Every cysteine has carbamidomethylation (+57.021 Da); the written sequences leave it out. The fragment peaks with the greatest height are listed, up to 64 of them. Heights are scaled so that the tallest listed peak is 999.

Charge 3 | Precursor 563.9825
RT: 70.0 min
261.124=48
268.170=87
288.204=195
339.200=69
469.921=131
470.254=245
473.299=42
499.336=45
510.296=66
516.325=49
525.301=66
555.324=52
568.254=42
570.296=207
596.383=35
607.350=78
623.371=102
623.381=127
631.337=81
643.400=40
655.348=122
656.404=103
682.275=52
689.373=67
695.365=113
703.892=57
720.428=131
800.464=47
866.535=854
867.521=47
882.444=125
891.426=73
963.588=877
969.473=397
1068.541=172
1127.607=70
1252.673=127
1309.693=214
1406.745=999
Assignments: 288.204: y2 | 631.337: y5 | 882.444: y8 | 969.473: y9 | 1068.541: y10 | 570.296: y11^2 | 1252.673: y12 | 1309.693: y13 | 655.348: y13^2 | 1406.745: y14 | 695.365: y14-17^2
Best match: VAIPGLAVSGHGDIDLR (99%)
Mods: none | Formula: C74H124N22O23 | Mass error: +2.8 ppm | Intensity explained: 43% | Bond coverage: 9 of 16 | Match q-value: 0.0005 | Measured neutral mass: 1688.926 Da | Residues the ladder does not order: V1-I3, G10-G12, D13-D15, L16-R17

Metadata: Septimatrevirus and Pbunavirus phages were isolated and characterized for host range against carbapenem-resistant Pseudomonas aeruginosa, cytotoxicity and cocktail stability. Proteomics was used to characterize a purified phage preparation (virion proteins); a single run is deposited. Enzyme used for proteolysis: trypsin. The instrument used was timsTOF HT.